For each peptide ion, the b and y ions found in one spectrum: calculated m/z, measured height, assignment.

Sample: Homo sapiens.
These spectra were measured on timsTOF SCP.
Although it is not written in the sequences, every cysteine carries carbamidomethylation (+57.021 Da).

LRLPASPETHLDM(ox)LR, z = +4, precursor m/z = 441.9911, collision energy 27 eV
270.192 [11](b2) 288.203 [14](y2) 319.703 [27](b6++) 383.277 [52](b3) 400.708 [70](y6++) 435.238 [13](y3)
451.232 [79](y7++) 480.329 [21](b4) 515.753 [20](y8++) 550.265 [15](y4) 551.366 [100](b5) 564.279 [25](y9++)
607.795 [15](y10++) 638.398 [37](b6) 663.349 [46](y5) 800.408 [22](y6) 901.456 [24](y7) 1030.499 [10](y8)

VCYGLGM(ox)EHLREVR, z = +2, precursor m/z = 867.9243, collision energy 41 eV
260.106 [48](b2) 274.187 [100](y2) 480.191 [83](b4) 559.331 [34](y4) 672.415 [80](y5) 797.332 [82](b7)
809.474 [55](y6)

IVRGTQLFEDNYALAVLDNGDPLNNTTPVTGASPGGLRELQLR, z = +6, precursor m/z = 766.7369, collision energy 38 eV
369.261 [70](b3) 522.795 [87](b9++) 569.838 [81](y10++) 637.330 [100](b11++) 655.389 [52](b6) 677.383 [46](y13++)
718.862 [13](b12++) 727.907 [72](y14++) 768.473 [22](b7) 777.442 [46](y15++) 825.968 [58](y16++) 876.492 [48](y17++)
915.541 [10](b8) 984.037 [57](y19++)

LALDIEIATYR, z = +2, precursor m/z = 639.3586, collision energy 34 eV
298.213 [43](b3) 413.239 [100](b4) 510.267 [43](y4) 526.324 [56](b5) 623.351 [23](y5) 655.366 [9](b6)
752.394 [11](y6) 768.450 [50](b7) 865.478 [41](y7) 980.505 [83](y8) 1164.626 [50](y10)

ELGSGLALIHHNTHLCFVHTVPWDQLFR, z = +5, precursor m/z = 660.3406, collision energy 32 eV
435.271 [27](y3) 481.248 [100](y7++) 563.330 [73](y4) 678.357 [89](y5) 864.436 [78](y6) 961.489 [91](y7)
1128.616 [59](b11) 1161.605 [63](y9)

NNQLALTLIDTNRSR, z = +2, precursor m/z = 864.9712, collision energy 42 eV
357.152 [100](b3) 541.273 [85](b5) 633.343 [75](y5) 748.370 [38](y6) 974.538 [90](y8)

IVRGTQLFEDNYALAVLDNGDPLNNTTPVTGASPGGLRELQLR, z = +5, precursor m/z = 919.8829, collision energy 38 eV
416.262 [36](y3) 580.309 [66](b10++) 637.330 [64](b11++) 648.873 [63](y12++) 718.862 [50](b12++) 727.907 [78](y14++)
754.381 [65](b13++) 768.473 [15](b7) 810.923 [76](b14++) 825.968 [100](y16++) 846.441 [33](b15++) 876.492 [42](y17++)
895.975 [72](b16++) 915.541 [23](b8) 927.016 [21](y18++)

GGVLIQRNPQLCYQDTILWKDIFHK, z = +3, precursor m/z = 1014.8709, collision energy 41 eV
284.172 [87](y2) 327.203 [42](b4) 431.240 [100](y3) 440.287 [48](b5) 543.808 [37](y8++) 544.324 [33](y4)
568.345 [33](b6) 588.846 [67](b11++) 600.350 [44](y9++) 650.874 [88](y10++) 659.351 [59](y5) 708.388 [55](y11++)
724.446 [31](b7) 787.446 [34](y6) 814.422 [58](b14++) 838.489 [63](b8) 853.949 [41](y13++) 871.936 [35](b15++)
922.460 [33](b16++) 933.964 [53](y14++) 973.525 [33](y7) 990.506 [8](y15++) 1035.544 [39](b18++) 1063.601 [22](b10)
1086.609 [46](y8) 1103.062 [46](y17++) 1128.583 [56](b19++) 1176.685 [52](b11) 1199.693 [27](y9) 1300.741 [23](y10)
1358.705 [22](y21++) 1415.768 [15](y11)

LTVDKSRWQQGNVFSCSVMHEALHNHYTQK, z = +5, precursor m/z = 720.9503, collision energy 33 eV
215.139 [36](b2) 376.219 [41](y3) 395.696 [67](y6++) 400.735 [53](b7++) 429.234 [31](b4) 464.225 [31](y7++)
539.282 [37](y4) 556.286 [36](y9++) 557.329 [11](b5) 620.807 [58](y10++) 644.361 [40](b6) 650.344 [44](b11++)
676.341 [43](y5) 689.337 [100](y11++) 707.365 [76](b12++) 754.857 [92](y12++) 756.900 [46](b13++) 790.384 [31](y6)
800.462 [33](b7) 804.391 [34](y13++) 830.434 [45](b14++) 847.907 [68](y14++) 873.950 [28](b15++) 927.443 [38](y7)
927.922 [83](y15++) 953.965 [37](b16++) 971.438 [51](y16++) 997.481 [36](b17++) 1044.973 [7](y17++) 1047.015 [39](b18++)
1111.564 [10](y9) 1112.536 [15](b19++) 1114.600 [12](b9) 1240.607 [28](y10)

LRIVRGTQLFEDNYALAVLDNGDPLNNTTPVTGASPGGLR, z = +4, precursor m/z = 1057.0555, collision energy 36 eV
270.192 [50](b2) 408.222 [60](y9++) 499.299 [26](y5) 506.283 [70](y11++) 586.331 [65](y6) 714.389 [68](y8)
714.902 [54](b12++) 815.437 [32](y9) 914.505 [47](y10) 1011.558 [100](y11) 1287.669 [59](b23++)

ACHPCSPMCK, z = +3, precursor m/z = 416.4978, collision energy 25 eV
268.122 [13](y4++) 307.143 [39](y2) 311.638 [6](y5++) 313.612 [5](b5++) 357.128 [8](b6++) 369.134 [49](b3)
391.653 [4](y6++) 405.655 [5](b7++) 438.184 [32](y3) 440.180 [16](y7++) 466.187 [11](b4) 471.175 [7](b8++)
508.709 [10](y8++) 535.237 [100](y4) 551.190 [5](b9++) 588.724 [35](y9++) 622.269 [31](y5) 626.217 [17](b5)
713.249 [13](b6) 782.299 [17](y6) 810.302 [1](b7) 879.352 [42](y7) 941.343 [2](b8)

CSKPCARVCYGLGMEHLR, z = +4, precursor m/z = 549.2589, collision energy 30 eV
288.203 [50](y2) 343.176 [19](y5++) 371.687 [100](y6++) 376.165 [57](b3) 425.262 [62](y3) 554.305 [84](y4)
560.246 [71](b9++) 618.287 [39](y10++) 633.248 [28](b5) 670.289 [35](b11++) 685.345 [27](y5) 726.831 [51](b12++)
742.366 [26](y6) 755.342 [94](b13++) 820.862 [25](b14++) 855.451 [30](y7) 861.405 [51](y14++) 909.932 [28](y15++)